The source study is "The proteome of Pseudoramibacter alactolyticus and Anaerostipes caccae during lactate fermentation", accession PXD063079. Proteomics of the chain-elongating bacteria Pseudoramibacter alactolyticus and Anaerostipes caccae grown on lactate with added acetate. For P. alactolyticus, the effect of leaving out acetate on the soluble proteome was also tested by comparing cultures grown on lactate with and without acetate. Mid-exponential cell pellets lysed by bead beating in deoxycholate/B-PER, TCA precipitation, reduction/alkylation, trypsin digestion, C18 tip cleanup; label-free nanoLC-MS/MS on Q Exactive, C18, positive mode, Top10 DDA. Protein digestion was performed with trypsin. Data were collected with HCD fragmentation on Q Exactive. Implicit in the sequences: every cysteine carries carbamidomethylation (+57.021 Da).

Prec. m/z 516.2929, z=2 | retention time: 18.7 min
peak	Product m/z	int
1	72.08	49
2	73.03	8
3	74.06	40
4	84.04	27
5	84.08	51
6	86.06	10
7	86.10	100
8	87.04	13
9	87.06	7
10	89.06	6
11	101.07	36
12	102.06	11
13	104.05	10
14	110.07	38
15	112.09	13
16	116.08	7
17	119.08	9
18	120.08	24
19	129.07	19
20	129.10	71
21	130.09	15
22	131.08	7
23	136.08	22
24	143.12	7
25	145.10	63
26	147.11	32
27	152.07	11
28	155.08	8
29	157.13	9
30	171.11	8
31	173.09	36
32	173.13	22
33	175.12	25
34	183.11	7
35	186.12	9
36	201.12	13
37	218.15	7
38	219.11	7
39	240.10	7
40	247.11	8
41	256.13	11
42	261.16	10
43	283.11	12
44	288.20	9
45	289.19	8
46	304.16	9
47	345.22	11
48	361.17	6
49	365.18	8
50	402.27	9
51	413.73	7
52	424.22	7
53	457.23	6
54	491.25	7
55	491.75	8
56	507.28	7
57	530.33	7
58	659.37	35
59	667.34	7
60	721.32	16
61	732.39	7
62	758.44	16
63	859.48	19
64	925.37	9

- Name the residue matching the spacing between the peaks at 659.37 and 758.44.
  Between the peaks lies a gap of 99.07, matching valine (V), for which the residue mass is 99.07.

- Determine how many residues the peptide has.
  10 residues in total.

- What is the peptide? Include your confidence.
  * TATVEQLAAK (0.99)

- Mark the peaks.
  m/z 72.08: Imm-V
m/z 74.06: a1
m/z 84.04: Imm-E-H2O
m/z 84.08: Imm-K-NH3
m/z 86.10: Imm-L/I
m/z 101.07: Imm-Q
m/z 102.06: Imm-E
m/z 129.10: y1-H2O
m/z 130.09: y1-NH3
m/z 145.10: a2
m/z 147.11: y1
m/z 155.08: b2-H2O
m/z 173.09: b2
m/z 201.12: y2-NH3
m/z 218.15: y2
m/z 256.13: b3-H2O
m/z 289.19: y3
m/z 402.27: y4
m/z 507.28: parent-H2O^2
m/z 530.33: y5
m/z 659.37: y6
m/z 758.44: y7
m/z 859.48: y8

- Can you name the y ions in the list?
  y1, y2, y3, y4, y5, y6, y7 and y8.